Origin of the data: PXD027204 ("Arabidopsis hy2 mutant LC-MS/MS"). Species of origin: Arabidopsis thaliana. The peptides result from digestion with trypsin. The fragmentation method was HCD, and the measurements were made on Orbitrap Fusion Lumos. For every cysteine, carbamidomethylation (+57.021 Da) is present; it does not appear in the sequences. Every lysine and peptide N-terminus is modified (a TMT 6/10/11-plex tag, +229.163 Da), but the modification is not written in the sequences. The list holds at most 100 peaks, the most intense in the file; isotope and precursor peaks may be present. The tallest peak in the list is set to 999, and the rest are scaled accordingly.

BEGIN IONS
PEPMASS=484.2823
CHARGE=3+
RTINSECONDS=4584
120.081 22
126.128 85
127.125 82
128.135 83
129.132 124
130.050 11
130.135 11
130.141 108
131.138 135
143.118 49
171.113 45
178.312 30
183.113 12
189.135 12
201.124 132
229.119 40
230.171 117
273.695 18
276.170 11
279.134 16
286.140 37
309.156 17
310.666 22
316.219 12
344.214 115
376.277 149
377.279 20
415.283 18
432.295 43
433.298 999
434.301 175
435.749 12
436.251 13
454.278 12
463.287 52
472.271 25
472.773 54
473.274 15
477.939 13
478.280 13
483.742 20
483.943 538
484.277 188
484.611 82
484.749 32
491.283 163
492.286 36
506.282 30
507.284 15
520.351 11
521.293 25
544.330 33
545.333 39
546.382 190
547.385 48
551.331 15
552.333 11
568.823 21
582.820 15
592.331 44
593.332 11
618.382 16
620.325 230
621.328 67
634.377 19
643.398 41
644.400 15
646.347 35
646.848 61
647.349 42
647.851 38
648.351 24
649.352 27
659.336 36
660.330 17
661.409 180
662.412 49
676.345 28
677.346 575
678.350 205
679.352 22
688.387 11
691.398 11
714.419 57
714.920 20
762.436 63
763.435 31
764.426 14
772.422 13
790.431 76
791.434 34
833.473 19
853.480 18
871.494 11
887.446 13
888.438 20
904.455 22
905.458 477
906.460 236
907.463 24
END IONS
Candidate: NFEGLDLGK
Conf.: 99%
Modifications: only the fixed ones; Formula: C60[13C]8H109N13[15N]2O19; Theoretical neutral mass: 1449.8233 Da; Precursor mass error: +1.2 ppm; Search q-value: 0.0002; Measured neutral mass: 1449.825 Da; Order taken from the database: none
Peak labels:
m/z 376.277: y1
m/z 433.298: y2
m/z 546.382: y3
m/z 273.695: y3++
m/z 661.409: y4
m/z 344.214: b1
m/z 491.283: b2
m/z 620.325: b3
m/z 677.346: b4
m/z 790.431: b5
m/z 905.458: b6
m/z 643.398: y4-H2O
m/z 472.271: y7-NH3++
m/z 659.336: b4-H2O
m/z 772.422: b5-H2O
m/z 887.446: b6-H2O
m/z 888.438: b6-NH3
m/z 316.219: a1
m/z 463.287: a2
m/z 592.331: a3
m/z 649.352: a4
m/z 762.436: a5
m/z 478.280: parent-H2O+++
m/z 143.118: internal-GL-CO
m/z 171.113: internal-GL
m/z 201.124: internal-LD-CO
m/z 229.119: internal-LD
m/z 286.140: internal-GLD
m/z 120.081: immonium F
m/z 230.171: cleaved tag
m/z 126.128: reporter ion
m/z 127.125: reporter ion
m/z 128.135: reporter ion
m/z 129.132: reporter ion
m/z 130.135: reporter ion
m/z 130.141: reporter ion
m/z 131.138: reporter ion
m/z 377.279: y1 isotope
m/z 434.301: y2 isotope
m/z 492.286: b2 isotope
m/z 547.385: y3 isotope
m/z 593.332: a3 isotope
m/z 621.328: b3 isotope
m/z 644.400: y4-H2O isotope
m/z 662.412: y4 isotope
m/z 678.350: b4 isotope
m/z 679.352: b4 2nd isotope
m/z 763.435: a5 isotope
m/z 791.434: b5 isotope
m/z 906.460: b6 isotope
m/z 907.463: b6 2nd isotope